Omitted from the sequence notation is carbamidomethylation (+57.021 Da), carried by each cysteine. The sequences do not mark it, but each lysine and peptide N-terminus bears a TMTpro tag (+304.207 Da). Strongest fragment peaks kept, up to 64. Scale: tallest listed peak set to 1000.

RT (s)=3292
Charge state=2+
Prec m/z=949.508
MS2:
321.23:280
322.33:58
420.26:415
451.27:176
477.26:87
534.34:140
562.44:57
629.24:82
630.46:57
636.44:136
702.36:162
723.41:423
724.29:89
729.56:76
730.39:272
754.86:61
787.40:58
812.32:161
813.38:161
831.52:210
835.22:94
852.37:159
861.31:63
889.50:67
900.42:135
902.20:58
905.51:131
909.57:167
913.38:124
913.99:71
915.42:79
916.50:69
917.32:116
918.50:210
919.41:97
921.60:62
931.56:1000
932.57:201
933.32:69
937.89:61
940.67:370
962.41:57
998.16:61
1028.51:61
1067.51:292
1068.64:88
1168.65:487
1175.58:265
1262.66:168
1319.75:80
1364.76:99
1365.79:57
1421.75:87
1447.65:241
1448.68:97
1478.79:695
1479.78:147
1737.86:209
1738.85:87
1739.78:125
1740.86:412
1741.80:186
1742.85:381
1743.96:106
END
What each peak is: [(451.27, "y(1)+"), (636.44, "y(3)+"), (723.41, "y(4)+"), (852.37, "y(5)+"), (1067.51, "y(7)+"), (1168.65, "y(8)+"), (1364.76, "y(10)+"), (1421.75, "y(11)+"), (1478.79, "y(12)+"), (420.26, "b(1)+"), (477.26, "b(2)+"), (534.34, "b(3)+"), (730.39, "b(5)+"), (831.52, "b(6)+"), (918.50, "b(7)+"), (1175.58, "b(9)+"), (1262.66, "b(10)+"), (1319.75, "b(11)+"), (1447.65, "b(12)+"), (562.44, "y(2)-NH3+"), (962.41, "y(6)-H2O+"), (900.42, "b(7)-H2O+"), (1028.51, "b(8)-H2O+"), (702.36, "a(5)+"), (940.67, "prec-H2O++"), (724.29, "y(4)+ iso1"), (919.41, "b(7)+ iso1"), (1068.64, "y(7)+ iso1"), (1365.79, "y(10)+ iso1"), (1448.68, "b(12)+ iso1"), (1479.78, "y(12)+ iso1")]
Hits:
1) DGGPVTSQESGQK | firm, 99%
Modifications: only the fixed ones | Matched intensity: 55% | Bonds covered: 11 of 12 | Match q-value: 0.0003 | Protein match: Fanconi anemia group D2 protein (FANCD2, Q9BXW9) | Location: 711-723 | Taxon: Homo sapiens | Neutral mass: 1897.001 Da

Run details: The origin of the sample is Homo sapiens. Sample details: strain: HEK293; material: streptavidin pulldown of cell lysate; extract: biotinylated proteins (BASU proximity labelling, streptavidin enrichment); mixed conditions: ZIKV sfRNA-BoxB or control RNA motif, Zika virus or mock infection. The enzyme used for digestion was trypsin. The spectra come from Q Exactive HF, and fragmentation was by CID. Fragments were measured at unit resolution, so match them within 0.5 m/z.